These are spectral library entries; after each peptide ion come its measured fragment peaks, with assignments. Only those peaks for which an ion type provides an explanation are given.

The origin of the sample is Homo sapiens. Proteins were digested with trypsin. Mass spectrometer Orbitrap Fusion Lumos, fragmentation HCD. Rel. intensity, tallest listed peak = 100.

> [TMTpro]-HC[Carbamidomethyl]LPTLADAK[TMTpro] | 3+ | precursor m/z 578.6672
171.113:20 "internal PT-CO"
181.097:27 "internal PT-H2O"
187.071:3 "internal AD"
199.108:20 "internal PT"
221.640:9 "b1²⁺"
294.181:18 "internal LPT-H2O"
301.656:100 "b2²⁺"
305.214:11 "cleaved tag"
312.192:10 "internal LPT"
358.198:66 "b3²⁺"
383.229:7 "internal PTLA"
406.724:7 "b4²⁺"
414.279:10 "a1"
442.274:58 "b1"
448.243:54 "b5-H2O²⁺"
451.320:55 "y1"
457.248:18 "b5²⁺"
498.256:10 "internal PTLAD"
504.784:4 "b6-H2O²⁺"
510.306:6 "y7²⁺"
522.357:74 "y2"
574.309:15 "a2"
602.304:68 "b2"
606.822:4 "b8²⁺"
619.374:3 "y3-H2O"
637.384:79 "y3"
687.393:30 "a3"
690.410:4 "y4-H2O"
708.421:80 "y4"
715.388:90 "b3"
821.505:29 "y5"
895.478:4 "b5-H2O"
913.488:4 "b5"
922.552:14 "y6"
1001.593:5 "y7-H2O"
1019.604:18 "y7"
Match confidence: almost certain

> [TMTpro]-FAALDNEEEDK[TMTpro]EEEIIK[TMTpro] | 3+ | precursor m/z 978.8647
305.214:17 "cleaved tag"
424.289:7 "a1"
451.320:100 "y1"
452.283:17 "b1"
523.320:11 "b2"
564.404:61 "y2"
594.358:15 "b3"
677.490:8 "y3"
707.442:9 "b4"
748.963:9 "y7²⁺"
822.468:17 "b5"
973.192:11 "precursor-NH3³⁺"
1129.552:10 "b14²⁺"
1130.053:15 "b14²⁺ 13C"
1194.593:7 "b8"
1438.663:13 "b10"
Match confidence: almost certain